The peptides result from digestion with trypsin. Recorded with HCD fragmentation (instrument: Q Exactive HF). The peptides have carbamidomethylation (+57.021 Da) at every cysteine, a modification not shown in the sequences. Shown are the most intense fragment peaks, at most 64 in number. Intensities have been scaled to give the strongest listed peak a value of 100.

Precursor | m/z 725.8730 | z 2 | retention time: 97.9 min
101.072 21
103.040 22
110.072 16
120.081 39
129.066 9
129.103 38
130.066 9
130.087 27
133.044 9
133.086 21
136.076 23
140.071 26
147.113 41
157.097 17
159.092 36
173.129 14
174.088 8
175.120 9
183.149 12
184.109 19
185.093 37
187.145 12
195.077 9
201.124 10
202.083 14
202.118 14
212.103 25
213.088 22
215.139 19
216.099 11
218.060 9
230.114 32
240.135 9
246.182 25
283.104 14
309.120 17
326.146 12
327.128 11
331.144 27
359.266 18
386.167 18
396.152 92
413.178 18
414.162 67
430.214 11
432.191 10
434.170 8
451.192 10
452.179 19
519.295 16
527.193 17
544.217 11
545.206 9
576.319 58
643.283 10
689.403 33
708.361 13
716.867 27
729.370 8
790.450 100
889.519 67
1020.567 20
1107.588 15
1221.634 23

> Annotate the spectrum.
- y7, 790.45
- y8, 889.52
- b4-NH3, 414.16
- y5, 576.32
- y1, 147.11
- y1-H2O, 129.10
- y6, 689.40
- b2, 230.11
- p-H2O 2+, 716.87
- y1-NH3, 130.09
- internal LGC, 331.14
- b2-H2O, 212.10
- y2, 246.18
- y11, 1221.63
- b2-NH3, 213.09
- a1, 101.07
- y9, 1020.57
- internal TL, 215.14
- b4-H2O, 413.18
- y3, 359.27
- y4, 519.30
- y10, 1107.59
- internal NS, 202.08
- internal VT-CO, 173.13
- a2, 202.12
- internal TL-CO, 187.15
- b3-H2O, 326.15
- b5-H2O, 544.22
- internal TN, 216.10
- internal GCLV, 430.21
- b3-NH3, 327.13
- internal VT, 201.12
- internal NSMV, 432.19
- b6-H2O, 643.28
- internal GC, 218.06
- b5-NH3, 545.21
- immonium C(cam), 133.04
- internal TNSM, 434.17
- internal NS-CO, 174.09

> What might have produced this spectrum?
* QTNSMVTLGCLVK (99%)

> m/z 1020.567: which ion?
At m/z 1020.567: y9, corresponding to the last 9 residues (MVTLGCLVK), charge 1+.